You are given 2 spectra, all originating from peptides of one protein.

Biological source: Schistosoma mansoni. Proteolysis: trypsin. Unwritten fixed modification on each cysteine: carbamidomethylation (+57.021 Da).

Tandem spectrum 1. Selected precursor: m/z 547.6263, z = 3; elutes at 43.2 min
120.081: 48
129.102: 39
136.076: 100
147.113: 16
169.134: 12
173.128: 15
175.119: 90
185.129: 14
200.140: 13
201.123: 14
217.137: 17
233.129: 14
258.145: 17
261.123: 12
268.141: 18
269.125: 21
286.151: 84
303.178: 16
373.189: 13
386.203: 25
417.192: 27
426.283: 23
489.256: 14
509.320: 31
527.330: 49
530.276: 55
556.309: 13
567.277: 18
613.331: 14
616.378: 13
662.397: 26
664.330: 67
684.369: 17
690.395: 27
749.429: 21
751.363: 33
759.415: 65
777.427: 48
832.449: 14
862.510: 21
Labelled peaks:
129.102 → y1-18
136.076 → imm Y
147.113 → y1
173.128 → internal SL-28
201.123 → internal SL
233.129 → internal PY-28
258.145 → y2-17
261.123 → internal PY
386.203 → y3-18
426.283 → b4
509.320 → b5-18
527.330 → b5
567.277 → y4
662.397 → a6
664.330 → y5
690.395 → b6
749.429 → a7
751.363 → y6
759.415 → b7-18
777.427 → b7
Sequences that fit:
#1 RGVITYSLSPYEQK 99%

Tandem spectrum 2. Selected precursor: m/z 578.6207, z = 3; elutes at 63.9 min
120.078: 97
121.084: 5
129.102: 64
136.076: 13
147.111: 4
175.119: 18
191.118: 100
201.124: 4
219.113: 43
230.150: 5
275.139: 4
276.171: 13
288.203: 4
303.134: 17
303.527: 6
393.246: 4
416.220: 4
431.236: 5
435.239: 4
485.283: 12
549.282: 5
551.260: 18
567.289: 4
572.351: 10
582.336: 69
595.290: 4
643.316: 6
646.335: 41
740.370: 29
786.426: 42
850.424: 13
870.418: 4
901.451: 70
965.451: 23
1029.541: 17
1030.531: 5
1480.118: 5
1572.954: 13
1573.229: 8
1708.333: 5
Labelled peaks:
175.119 → y1
191.118 → a2
219.113 → b2
435.239 → y3
485.283 → y4-64
549.282 → y4
582.336 → y5-64
646.335 → y5
786.426 → y7-64
850.424 → y7
901.451 → y8-64
965.451 → y8
1029.541 → y9-64
Sequences that fit:
#1 AFAGFFKDGFPNLM[Oxidation]R 99%

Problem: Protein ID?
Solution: Cytochrome b-c1 complex subunit 8 (G4VIZ2).

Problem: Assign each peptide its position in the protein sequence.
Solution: RGVITYSLSPYEQK (10-23), AFAGFFKDGFPNLMR (24-38).

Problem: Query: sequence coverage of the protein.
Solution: 29/77 residues (38%).